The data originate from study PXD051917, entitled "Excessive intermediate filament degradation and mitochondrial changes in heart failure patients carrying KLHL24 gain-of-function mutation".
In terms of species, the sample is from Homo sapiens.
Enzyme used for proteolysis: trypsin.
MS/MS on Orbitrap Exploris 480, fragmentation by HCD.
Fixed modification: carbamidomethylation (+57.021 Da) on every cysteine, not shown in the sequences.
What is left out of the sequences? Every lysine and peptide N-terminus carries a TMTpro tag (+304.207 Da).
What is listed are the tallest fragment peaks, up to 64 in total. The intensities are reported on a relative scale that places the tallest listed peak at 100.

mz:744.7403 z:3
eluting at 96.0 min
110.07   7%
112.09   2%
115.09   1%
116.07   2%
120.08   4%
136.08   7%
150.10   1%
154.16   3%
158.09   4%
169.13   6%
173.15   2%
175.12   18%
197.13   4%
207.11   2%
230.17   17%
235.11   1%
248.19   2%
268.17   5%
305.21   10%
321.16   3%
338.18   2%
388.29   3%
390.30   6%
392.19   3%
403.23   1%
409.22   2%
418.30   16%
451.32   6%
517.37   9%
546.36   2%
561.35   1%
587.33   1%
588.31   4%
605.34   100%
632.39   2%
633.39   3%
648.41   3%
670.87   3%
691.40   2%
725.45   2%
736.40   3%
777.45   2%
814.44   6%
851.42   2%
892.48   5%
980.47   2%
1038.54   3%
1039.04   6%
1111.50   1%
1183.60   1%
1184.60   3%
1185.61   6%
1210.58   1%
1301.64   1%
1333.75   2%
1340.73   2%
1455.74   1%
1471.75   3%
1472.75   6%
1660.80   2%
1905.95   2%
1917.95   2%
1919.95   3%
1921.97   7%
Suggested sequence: LVMEDGKMDPVAYR - 0.99
Chemical formula: C86[13C]14H164N20[15N]4O28S2; Precursor mass error: +2.3 ppm; Explained intensity: 67%; Cleavages seen: 10 of 13; Protein match: Glutamine--tRNA ligase (QARS1, P47897); Position in protein: 406-419; Taxon: Homo sapiens; Precursor neutral mass: 2231.199 Da; Order not shown by the fragments: G6-K7, M8-D9, P10-V11
Labelled peaks: 605.34 y5; 175.12 y1; 418.30 b1; 305.21 intact tag; 517.37 b2; 136.08 Imm-Y; 390.30 a1; 814.44 b9++; 169.13 internal PV-CO; 892.48 b5; 268.17 internal PVA; 197.13 internal PV; 588.31 y5-NH3; 158.09 y1-NH3; 648.41 b3; 736.40 internal DGKM; 670.87 y9++; 321.16 y2-NH3; 392.19 y3-NH3; 409.22 y3; 338.18 y2; 777.45 b4; 691.40 b7++; 207.11 internal AY-CO; 1340.73 y9; 112.09 Imm-R-NH3; 235.11 internal AY; 1455.74 y10